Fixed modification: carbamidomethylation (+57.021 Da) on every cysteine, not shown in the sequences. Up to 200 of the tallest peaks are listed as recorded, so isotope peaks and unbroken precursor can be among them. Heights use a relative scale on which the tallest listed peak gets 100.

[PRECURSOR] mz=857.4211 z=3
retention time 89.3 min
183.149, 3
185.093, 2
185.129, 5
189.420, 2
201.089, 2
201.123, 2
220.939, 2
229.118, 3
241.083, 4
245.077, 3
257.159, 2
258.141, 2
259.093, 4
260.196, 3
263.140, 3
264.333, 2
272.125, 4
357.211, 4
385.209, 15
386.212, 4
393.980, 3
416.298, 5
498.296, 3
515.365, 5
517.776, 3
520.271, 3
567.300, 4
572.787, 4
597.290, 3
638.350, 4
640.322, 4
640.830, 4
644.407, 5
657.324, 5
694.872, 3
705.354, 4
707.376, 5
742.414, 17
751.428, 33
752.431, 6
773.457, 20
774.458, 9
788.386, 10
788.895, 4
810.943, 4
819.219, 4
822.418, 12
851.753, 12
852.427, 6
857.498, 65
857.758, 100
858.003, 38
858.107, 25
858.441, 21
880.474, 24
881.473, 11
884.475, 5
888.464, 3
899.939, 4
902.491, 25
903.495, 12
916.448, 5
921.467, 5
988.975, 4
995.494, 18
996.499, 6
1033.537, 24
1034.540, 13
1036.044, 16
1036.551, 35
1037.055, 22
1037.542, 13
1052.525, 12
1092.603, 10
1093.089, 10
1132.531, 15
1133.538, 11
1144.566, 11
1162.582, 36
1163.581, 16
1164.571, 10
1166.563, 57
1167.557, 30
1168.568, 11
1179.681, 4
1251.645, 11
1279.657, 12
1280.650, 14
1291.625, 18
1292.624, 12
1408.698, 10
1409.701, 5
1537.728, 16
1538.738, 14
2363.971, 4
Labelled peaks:
| m/z | ion |
|---|---|
| 185.129 | internal AI |
| 201.123 | internal EV-CO |
| 229.118 | internal EV |
| 241.083 | internal EE-H2O |
| 245.077 | internal ED |
| 259.093 | internal EE |
| 260.196 | y2 |
| 416.298 | y3 |
| 515.365 | y4 |
| 567.300 | b4 |
| 572.787 | y9-H2O++ |
| 638.350 | b5 |
| 640.322 | b11++ |
| 644.407 | y5 |
| 751.428 | b6 |
| 752.431 | b6 iso1 |
| 773.457 | y6 |
| 774.458 | y6 iso1 |
| 788.386 | y13++ |
| 851.753 | parent-NH3+++ |
| 880.474 | b7 |
| 881.473 | b7 iso1 |
| 884.475 | y7-H2O |
| 902.491 | y7 |
| 903.495 | y7 iso1 |
| 995.494 | b8 |
| 996.499 | b8 iso1 |
| 1033.537 | y8 |
| 1034.540 | y8 iso1 |
| 1052.525 | b9 |
| 1144.566 | y9-H2O |
| 1162.582 | y9 |
| 1163.581 | y9 iso1 |
| 1166.563 | b10 |
| 1167.557 | b10 iso1 |
| 1168.568 | b10 iso2 |
| 1251.645 | a11 |
| 1279.657 | b11 |
| 1280.650 | b11 iso1 |
| 1291.625 | y10 |
| 1292.624 | y10 iso1 |
| 1408.698 | b12 |
| 1409.701 | b12 iso1 |
| 1537.728 | b13 |
| 1538.738 | b13 iso1 |
Proposed peptides:
* [-17.0265]-QWLRAIEDGNLEEMEEEVRLK, near certain
Molecular formula: C111H176N30O38S
Calculated monoisotopic mass: 2569.2483 Da
Precursor error: -2.6 ppm
Share of listed intensity explained: 51%
Protein's organism: Homo sapiens
Precursor neutral mass: 2569.241 Da
Order not fixed by the main ion series: Q1-R4, L20-K21

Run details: The sample analysed here came from Homo sapiens. The sample: strain: U2OS; treatment: hydroxyurea; time: 24 h; extract: His10-SUMO-2 conjugate purification (denaturing). Cleaved with trypsin. Ions fragmented via HCD.